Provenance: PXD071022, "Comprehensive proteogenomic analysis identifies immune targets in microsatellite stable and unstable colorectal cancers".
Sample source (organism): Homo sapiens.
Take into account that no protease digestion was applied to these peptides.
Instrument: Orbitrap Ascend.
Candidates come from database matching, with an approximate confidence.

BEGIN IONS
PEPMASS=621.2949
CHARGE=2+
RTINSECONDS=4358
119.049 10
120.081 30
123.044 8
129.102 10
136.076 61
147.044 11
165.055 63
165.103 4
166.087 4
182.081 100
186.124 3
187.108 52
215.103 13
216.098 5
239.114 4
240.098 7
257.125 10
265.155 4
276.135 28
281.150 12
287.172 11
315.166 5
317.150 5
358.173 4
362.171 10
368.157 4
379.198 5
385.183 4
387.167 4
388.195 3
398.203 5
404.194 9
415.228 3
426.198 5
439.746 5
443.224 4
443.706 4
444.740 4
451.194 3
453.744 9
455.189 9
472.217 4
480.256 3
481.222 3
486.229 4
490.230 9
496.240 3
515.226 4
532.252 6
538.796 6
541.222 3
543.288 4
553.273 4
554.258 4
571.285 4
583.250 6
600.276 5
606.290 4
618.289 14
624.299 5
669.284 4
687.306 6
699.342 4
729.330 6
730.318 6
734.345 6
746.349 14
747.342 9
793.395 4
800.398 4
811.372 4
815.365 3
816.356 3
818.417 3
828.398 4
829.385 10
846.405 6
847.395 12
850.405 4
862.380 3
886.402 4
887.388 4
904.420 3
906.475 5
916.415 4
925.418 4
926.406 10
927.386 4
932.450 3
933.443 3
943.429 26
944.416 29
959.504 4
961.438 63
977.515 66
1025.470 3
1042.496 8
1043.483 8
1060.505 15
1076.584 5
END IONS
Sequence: DVFQQQTGGVY - very strong
Calculated monoisotopic mass: 1240.5724 Da
Precursor error: +2.3 ppm
Source protein: Small ubiquitin-related modifier 2 (SUMO2, P61956)
Protein's organism: Homo sapiens
Order taken from the database: D1-V2
Peak identities: 182.08 (y1); 961.44 (b9); 136.08 (immonium Y); 187.11 (a2); 120.08 (immonium F); 944.42 (b9-NH3); 276.14 (internal-FQ); 943.43 (b9-H2O); 1060.51 (b10); 746.35 (b6); 618.29 (b5); 215.10 (b2); 281.15 (y2); 847.40 (b7); 257.13 (internal-QQ); 829.39 (b7-H2O); 362.17 (b3); 490.23 (b4); 404.19 (internal-FQQ); 1043.48 (b10-NH3); 1042.50 (b10-H2O); 532.25 (internal-FQQQ); 734.35 (y7-H2O); 315.17 (internal-TGGV); 216.10 (internal-TGG); 600.28 (b5-H2O); 624.30 (y6); 385.18 (internal-QQQ); 472.22 (b4-H2O); 358.17 (internal-QQT); 606.29 (y6-H2O); 887.39 (b8-NH3); 486.23 (internal-QQQT); 886.40 (b8-H2O); 904.42 (b8); 933.44 (a9); 496.24 (y5)
Looks chimeric with: EHIRQELAVF/2 at m/z 621.34, with 166.09 (y1); 265.16 (y2); 793.40 (b6); 906.48 (b7); 977.52 (b8); 1076.58 (b9)